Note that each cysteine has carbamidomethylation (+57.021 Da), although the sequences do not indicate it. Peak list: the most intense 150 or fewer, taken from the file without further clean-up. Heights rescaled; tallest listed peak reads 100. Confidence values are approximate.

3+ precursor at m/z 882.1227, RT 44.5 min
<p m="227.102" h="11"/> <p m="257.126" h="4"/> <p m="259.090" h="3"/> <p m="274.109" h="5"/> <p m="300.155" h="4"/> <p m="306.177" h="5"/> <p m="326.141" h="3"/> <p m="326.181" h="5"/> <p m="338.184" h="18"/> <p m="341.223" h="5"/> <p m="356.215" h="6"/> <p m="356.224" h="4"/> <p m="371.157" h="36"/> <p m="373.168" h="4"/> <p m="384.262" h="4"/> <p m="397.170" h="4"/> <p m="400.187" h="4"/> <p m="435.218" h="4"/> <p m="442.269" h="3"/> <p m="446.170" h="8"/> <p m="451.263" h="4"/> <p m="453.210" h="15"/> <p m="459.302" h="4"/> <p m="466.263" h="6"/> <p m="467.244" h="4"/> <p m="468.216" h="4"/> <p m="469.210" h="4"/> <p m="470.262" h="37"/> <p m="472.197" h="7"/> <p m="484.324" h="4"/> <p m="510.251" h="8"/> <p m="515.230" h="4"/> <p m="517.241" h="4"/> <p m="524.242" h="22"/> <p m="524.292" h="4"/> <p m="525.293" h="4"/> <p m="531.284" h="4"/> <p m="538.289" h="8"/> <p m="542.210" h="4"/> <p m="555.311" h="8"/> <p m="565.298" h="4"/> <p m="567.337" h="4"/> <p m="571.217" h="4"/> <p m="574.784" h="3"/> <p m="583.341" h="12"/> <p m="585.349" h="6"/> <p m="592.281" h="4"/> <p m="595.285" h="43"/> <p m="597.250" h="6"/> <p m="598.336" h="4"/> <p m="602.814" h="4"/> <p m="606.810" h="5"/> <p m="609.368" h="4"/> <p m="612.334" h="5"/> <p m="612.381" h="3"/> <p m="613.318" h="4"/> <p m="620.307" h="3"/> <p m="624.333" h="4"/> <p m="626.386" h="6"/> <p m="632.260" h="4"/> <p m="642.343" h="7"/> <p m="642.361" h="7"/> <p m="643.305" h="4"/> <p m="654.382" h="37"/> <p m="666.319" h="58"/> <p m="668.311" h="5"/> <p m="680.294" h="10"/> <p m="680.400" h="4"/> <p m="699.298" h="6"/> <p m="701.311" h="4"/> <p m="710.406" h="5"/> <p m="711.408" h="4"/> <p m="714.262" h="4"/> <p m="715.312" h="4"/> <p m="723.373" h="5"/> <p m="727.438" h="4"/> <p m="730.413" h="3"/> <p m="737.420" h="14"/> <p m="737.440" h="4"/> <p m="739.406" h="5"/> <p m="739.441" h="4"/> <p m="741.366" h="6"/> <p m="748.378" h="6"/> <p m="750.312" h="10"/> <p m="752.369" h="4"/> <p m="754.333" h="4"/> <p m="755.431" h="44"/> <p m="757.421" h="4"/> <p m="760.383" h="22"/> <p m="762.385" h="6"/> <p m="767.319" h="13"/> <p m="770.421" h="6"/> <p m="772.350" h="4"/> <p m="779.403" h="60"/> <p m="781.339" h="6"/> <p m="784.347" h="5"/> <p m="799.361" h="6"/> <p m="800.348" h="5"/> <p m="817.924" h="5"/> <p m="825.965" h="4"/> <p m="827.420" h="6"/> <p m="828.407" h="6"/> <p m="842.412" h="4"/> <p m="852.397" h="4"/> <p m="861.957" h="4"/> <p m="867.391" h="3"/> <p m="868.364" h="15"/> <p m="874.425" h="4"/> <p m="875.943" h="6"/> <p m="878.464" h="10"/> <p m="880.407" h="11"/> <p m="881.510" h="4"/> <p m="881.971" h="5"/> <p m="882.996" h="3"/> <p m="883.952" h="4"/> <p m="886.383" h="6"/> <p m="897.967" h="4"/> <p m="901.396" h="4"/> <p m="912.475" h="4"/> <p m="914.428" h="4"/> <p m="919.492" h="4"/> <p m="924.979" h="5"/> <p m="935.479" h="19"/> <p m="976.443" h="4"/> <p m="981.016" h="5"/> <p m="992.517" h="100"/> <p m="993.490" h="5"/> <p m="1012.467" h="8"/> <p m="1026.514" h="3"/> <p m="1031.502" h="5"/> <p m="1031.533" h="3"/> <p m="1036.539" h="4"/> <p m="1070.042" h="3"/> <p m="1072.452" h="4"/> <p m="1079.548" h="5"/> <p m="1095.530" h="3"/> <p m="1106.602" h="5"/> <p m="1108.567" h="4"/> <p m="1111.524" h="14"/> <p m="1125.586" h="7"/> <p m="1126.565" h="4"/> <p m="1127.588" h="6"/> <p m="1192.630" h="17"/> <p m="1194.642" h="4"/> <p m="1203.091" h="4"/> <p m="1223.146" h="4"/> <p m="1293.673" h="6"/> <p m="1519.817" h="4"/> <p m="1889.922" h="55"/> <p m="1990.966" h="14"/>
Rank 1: VQIEIATPTGDPETSIGGVLAAADYR (0.99)
Mods: none | Chemical formula: C115H186N30O41 | Error: +2.7 ppm | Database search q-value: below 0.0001 | Protein's organism: Caulobacter vibrioides | Residues whose order the peaks leave open: V1-I3, P8-D11, P12-E13, S15-I16, Y25-R26
Identified fragments: {"227.102": "internal PE", "300.155": "internal TPT", "338.184": "y2", "341.223": "b3", "356.215": "internal IEI", "371.157": "internal PTGD", "453.210": "y3", "470.262": "b4", "524.242": "y4", "583.341": "b5", "595.285": "y5", "597.250": "internal PTGDPE", "626.386": "a6", "654.382": "b6", "666.319": "y6", "727.438": "a7", "737.420": "b7-H2O", "755.431": "b7", "760.383": "y15^2+", "762.385": "y7-NH3", "779.403": "y7", "878.464": "y8", "935.479": "y9", "992.517": "y10", "1031.502": "y21^2+", "1079.548": "y22-NH3^2+", "1108.567": "b11-NH3", "1125.586": "b11", "1192.630": "y12", "1293.673": "y13", "1889.922": "y19", "1990.966": "y20"}

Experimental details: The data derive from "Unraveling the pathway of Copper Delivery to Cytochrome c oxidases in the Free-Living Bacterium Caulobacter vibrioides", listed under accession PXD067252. Taxonomy: Caulobacter vibrioides NA1000. Sample conditions: strain: NA1000; material: whole cells. The proteins were cleaved with trypsin. Analysis was carried out on timsTOF Pro.